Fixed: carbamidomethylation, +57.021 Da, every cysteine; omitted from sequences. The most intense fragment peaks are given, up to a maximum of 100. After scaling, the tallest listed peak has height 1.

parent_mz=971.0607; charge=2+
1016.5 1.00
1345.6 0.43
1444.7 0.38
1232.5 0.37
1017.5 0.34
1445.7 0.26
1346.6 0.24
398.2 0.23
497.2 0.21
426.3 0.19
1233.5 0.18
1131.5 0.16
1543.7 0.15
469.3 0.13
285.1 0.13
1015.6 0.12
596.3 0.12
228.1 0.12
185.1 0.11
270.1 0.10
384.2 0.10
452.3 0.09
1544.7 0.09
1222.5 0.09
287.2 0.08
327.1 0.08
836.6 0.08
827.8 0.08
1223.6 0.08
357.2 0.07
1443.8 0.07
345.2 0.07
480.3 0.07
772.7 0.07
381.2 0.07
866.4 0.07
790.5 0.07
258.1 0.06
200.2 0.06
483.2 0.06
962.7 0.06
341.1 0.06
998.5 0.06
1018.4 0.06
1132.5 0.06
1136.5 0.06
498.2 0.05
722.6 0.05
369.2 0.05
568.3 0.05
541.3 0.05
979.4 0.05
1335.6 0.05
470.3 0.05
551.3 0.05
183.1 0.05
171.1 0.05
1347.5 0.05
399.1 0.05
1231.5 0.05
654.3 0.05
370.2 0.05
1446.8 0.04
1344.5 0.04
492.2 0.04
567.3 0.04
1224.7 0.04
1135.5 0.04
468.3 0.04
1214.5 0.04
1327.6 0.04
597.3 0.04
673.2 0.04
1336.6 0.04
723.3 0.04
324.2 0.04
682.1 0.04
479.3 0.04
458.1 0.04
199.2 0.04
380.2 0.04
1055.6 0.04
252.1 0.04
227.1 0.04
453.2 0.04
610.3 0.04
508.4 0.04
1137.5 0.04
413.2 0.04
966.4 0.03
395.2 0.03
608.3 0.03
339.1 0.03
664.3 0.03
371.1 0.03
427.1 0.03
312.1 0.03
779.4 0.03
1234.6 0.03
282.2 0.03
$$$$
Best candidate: LGVQVVITDPEK(+8)LDQIR(+10) 99%
Modified residues: a heavy SILAC label on K12 and a heavy SILAC label on R17
Share of listed intensity explained: 62%
Bonds covered: 13 of 16
Species: Homo sapiens
Residues the ladder does not order: L1-G2, P10-E11, Q15-I16
Peak annotations: y1 (185.1), y3 (426.3), y4 (541.3), y5 (654.3), y6 (790.5), y8 (1016.5), y9 (1131.5), y10 (1232.5), y11 (1345.6), y12 (1444.7), y13 (1543.7), y14 2+ (836.6), b2 (171.1), b3 (270.1), b4 (398.2), b5 (497.2), b6 (596.3), y8-H2O (998.5), y10-H2O (1214.5), y11-H2O (1327.6), b3-H2O (252.1), b4-H2O (380.2), b4-NH3 (381.2), b5-H2O (479.3), b5-NH3 (480.3), a5 (469.3), a6 (568.3), b4 isotope (399.1), y3 isotope (427.1), b5 isotope (498.2), b6 isotope (597.3), y8 isotope (1017.5), y9 isotope (1132.5), y10 isotope (1233.5), y11 isotope (1346.6), y12 isotope (1445.7), y13 isotope (1544.7)

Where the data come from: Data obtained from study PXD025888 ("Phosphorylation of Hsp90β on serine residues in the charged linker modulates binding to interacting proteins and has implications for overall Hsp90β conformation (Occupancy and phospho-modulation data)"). Origin (species): Homo sapiens. Instrument of acquisition: Orbitrap Fusion. Expect fragment mass errors of up to 0.5 m/z.